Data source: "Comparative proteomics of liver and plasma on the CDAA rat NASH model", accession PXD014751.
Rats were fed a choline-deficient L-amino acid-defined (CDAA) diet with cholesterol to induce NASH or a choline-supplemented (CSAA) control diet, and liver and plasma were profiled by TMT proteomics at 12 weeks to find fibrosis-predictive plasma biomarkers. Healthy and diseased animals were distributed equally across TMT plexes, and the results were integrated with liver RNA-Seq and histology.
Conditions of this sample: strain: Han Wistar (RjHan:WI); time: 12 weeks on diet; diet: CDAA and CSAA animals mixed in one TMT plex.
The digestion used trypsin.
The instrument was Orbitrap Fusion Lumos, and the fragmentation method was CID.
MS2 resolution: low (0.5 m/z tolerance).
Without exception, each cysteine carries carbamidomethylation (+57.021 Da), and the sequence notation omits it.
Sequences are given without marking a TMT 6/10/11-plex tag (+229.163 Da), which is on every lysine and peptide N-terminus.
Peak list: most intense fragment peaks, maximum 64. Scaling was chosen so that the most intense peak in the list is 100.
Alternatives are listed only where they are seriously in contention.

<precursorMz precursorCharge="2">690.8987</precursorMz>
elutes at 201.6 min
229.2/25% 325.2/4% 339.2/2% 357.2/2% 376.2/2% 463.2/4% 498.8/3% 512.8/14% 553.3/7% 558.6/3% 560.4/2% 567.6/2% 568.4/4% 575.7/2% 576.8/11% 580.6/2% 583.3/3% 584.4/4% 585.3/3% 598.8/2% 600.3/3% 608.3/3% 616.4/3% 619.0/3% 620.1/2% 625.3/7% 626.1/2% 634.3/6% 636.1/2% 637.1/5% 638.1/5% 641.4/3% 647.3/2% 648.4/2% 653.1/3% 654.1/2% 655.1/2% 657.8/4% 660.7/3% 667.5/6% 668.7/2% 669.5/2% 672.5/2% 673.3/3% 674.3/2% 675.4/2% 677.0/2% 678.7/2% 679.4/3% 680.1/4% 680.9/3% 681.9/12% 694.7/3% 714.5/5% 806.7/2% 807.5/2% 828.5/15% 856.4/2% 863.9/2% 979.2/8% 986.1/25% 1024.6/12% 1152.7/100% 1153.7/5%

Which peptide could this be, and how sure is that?
- ELLENPVQPI, 0.99

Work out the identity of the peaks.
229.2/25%[y2] 325.2/4%[unassigned] 339.2/2%[y3-H2O] 357.2/2%[y3] 376.2/2%[unassigned] 463.2/4%[unassigned] 498.8/3%[unassigned] 512.8/14%[unassigned] 553.3/7%[y5] 558.6/3%[unassigned] 560.4/2%[unassigned] 567.6/2%[unassigned] 568.4/4%[unassigned] 575.7/2%[unassigned] 576.8/11%[unassigned] 580.6/2%[unassigned] 583.3/3%[unassigned] 584.4/4%[unassigned] 585.3/3%[unassigned] 598.8/2%[unassigned] 600.3/3%[unassigned] 608.3/3%[unassigned] 616.4/3%[unassigned] 619.0/3%[unassigned] 620.1/2%[unassigned] 625.3/7%[unassigned] 626.1/2%[unassigned] 634.3/6%[unassigned] 636.1/2%[unassigned] 637.1/5%[unassigned] 638.1/5%[unassigned] 641.4/3%[unassigned] 647.3/2%[unassigned] 648.4/2%[unassigned] 653.1/3%[unassigned] 654.1/2%[unassigned] 655.1/2%[unassigned] 657.8/4%[unassigned] 660.7/3%[unassigned] 667.5/6%[y6] 668.7/2%[unassigned] 669.5/2%[unassigned] 672.5/2%[unassigned] 673.3/3%[unassigned] 674.3/2%[unassigned] 675.4/2%[unassigned] 677.0/2%[unassigned] 678.7/2%[unassigned] 679.4/3%[unassigned] 680.1/4%[unassigned] 680.9/3%[unassigned] 681.9/12%[prec-H2O++] 694.7/3%[unassigned] 714.5/5%[b4] 806.7/2%[unassigned] 807.5/2%[unassigned] 828.5/15%[b5] 856.4/2%[unassigned] 863.9/2%[unassigned] 979.2/8%[unassigned] 986.1/25%[unassigned] 1024.6/12%[b7] 1152.7/100%[b8] 1153.7/5%[b8 M+1]

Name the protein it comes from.
Talin 1 (Tln1, G3V852), residues 1424 to 1433; number of other genes with the same peptide: 1.